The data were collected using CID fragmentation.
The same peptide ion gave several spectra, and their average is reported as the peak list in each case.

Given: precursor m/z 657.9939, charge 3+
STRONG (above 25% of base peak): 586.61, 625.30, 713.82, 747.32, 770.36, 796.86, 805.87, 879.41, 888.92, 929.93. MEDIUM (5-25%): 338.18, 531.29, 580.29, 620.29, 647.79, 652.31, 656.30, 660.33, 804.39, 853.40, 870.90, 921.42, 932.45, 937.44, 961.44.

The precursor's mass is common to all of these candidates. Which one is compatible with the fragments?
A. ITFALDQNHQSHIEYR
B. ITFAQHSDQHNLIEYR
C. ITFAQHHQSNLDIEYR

A; ITFALDQNHQSHIEYR. Match counts for b and y ions: 10 for A, 6 for B and 6 for C.

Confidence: 99%
Annotation: [(338.18, "y2"), (580.29, "y4"), (586.61, "y14+++"), (620.29, "y15+++"), (647.79, "y10-NH3++"), (652.31, "prec-NH3+++"), (656.30, "y10++"), (713.82, "y11++"), (770.36, "y12++"), (796.86, "y13-H2O++"), (804.39, "y6"), (805.87, "y13++"), (870.90, "y14-NH3++"), (879.41, "y14++"), (921.42, "y15-NH3++"), (929.93, "y15++"), (932.45, "y7")]